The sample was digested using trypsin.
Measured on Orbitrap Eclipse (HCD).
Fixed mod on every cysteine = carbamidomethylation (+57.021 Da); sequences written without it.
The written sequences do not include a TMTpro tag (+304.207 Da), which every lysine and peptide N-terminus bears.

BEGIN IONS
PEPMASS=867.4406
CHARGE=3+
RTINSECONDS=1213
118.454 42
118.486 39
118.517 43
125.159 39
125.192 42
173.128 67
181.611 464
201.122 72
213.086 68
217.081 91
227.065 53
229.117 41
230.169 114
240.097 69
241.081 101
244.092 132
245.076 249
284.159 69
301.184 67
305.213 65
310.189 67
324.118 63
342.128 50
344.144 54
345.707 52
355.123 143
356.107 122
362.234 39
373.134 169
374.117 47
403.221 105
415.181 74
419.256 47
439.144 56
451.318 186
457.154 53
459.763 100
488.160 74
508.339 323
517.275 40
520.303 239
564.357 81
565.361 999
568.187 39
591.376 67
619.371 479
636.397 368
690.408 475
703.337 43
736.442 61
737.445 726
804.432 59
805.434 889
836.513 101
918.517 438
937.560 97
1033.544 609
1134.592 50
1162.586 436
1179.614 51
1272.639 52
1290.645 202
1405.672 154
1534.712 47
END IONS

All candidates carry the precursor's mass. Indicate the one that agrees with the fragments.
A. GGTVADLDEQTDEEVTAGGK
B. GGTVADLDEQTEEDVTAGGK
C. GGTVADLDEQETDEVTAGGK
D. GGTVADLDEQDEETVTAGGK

D

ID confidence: 0.99
Fragment assignments: 173.128 (int. TV-CO); 201.122 (int. TV); 217.081 (int. DE-CO); 227.065 (int. DE-H2O); 229.117 (int. DL); 244.092 (int. QD); 245.076 (int. DE); 305.213 (whole tag); 310.189 (y4-NH3++); 344.144 (int. DLD); 355.123 (int. DEQ-H2O); 356.107 (int. DEE-H2O); 362.234 (b1); 373.134 (int. DEQ); 374.117 (int. DEE); 415.181 (int. ADLD); 419.256 (b2); 451.318 (y1); 488.160 (int. DEQD); 508.339 (y2); 520.303 (b3); 565.361 (y3); 591.376 (a4); 619.371 (b4); 636.397 (y4); 690.408 (b5); 737.445 (y5); 805.434 (b6); 836.513 (y6); 918.517 (b7); 937.560 (y7); 1033.544 (b8); 1134.592 (a9); 1162.586 (b9); 1272.639 (b10-H2O); 1290.645 (b10); 1405.672 (b11); 1534.712 (b12)